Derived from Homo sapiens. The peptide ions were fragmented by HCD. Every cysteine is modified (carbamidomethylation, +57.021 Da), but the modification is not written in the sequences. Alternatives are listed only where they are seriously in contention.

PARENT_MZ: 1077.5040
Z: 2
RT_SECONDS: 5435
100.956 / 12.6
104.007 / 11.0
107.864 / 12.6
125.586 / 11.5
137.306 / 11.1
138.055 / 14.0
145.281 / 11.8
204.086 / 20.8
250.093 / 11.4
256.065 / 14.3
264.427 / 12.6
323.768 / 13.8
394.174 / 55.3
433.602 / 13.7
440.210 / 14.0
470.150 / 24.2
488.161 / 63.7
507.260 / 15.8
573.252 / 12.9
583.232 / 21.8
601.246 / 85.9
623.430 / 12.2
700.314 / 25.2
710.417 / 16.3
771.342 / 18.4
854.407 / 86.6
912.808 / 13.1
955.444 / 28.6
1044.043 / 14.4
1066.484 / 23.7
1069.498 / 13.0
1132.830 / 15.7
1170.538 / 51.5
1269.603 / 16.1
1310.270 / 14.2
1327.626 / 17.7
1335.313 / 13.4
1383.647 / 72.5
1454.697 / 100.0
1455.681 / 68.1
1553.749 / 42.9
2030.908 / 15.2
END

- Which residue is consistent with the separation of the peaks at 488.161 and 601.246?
  The peaks are 113.085 apart, matching leucine or isoleucine (L/I) with residue mass 113.084.

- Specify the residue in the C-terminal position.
  That is lysine (K).

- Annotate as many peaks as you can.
  y3: 394.174
b5-H2O: 470.150
b5: 488.161
y4: 507.260
a6: 573.252
b6-H2O: 583.232
b6: 601.246
b7: 700.314
b8: 771.342
y7: 854.407
y8: 955.444
y9-NH3: 1066.484
y10: 1170.538
y11: 1269.603
y13: 1383.647
y14: 1454.697
y15: 1553.749

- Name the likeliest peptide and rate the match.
  DEGDALVAGGVSQTPSYLSCK
Posterior probability: 0.99

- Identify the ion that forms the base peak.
  The signal at m/z 1454.697 is annotated y14: the last 14 residues (AGGVSQTPSYLSCK), charge 1+.

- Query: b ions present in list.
  b5, b6, b7 and b8.